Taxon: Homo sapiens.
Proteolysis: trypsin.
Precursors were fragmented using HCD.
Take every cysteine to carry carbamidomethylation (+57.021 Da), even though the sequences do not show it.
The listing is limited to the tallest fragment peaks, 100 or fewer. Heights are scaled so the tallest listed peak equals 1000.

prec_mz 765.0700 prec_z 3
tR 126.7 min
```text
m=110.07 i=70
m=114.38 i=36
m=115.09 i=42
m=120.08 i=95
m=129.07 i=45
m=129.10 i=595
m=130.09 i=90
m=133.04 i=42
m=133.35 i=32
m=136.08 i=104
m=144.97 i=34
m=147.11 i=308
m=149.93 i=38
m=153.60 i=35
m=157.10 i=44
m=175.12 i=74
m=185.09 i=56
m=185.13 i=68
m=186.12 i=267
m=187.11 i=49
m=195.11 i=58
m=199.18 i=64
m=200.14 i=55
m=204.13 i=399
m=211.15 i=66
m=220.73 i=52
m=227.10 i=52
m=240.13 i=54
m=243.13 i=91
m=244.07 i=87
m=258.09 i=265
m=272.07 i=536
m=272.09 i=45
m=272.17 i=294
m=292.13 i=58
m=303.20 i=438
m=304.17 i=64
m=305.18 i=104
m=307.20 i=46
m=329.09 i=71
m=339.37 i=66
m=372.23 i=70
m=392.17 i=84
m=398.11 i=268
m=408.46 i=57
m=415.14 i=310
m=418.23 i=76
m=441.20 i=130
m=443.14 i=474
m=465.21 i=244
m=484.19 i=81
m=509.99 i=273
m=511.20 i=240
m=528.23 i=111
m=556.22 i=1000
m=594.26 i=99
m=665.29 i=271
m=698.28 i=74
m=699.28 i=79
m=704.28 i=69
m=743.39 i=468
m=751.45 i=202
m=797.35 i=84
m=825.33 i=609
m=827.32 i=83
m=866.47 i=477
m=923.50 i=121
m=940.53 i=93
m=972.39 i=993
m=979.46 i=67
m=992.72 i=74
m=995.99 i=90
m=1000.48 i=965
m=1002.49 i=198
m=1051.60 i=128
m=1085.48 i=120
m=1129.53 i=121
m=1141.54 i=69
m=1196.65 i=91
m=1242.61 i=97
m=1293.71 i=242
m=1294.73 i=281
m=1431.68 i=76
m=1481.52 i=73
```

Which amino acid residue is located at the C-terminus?
It is lysine (K).

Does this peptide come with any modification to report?
Modifications to report: none.

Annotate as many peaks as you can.
1000.48: y9, 129.10: y1-H2O, 866.47: b8, 743.39: y7, 303.20: y3, 204.13: y2, 147.11: y1, 186.12: y2-H2O, 1293.71: b12, 751.45: b7, 441.20: internal PEVD, 1051.60: b10, 1129.53: y10, 923.50: b9, 1242.61: y11, 130.09: y1-NH3, 995.99: b18²⁺, 484.19: internal EPCP, 418.23: y4, 698.28: internal PCPEVD, 185.09: b2, 187.11: y2-NH3, 157.10: a2, 133.04: imm. C(cam)

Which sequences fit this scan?
SPSRPILDGKLEPCPEVDVGK
Certainty: 99%

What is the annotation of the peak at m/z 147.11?
The peak at m/z 147.11 is the ion y1, which here means the last residue (K), charge 1+.

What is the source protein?
Oligophrenin-1 (OPHN1, O60890), residues 652 to 672.

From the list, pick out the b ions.
b2, b7, b8, b9, b10, b12 and b18.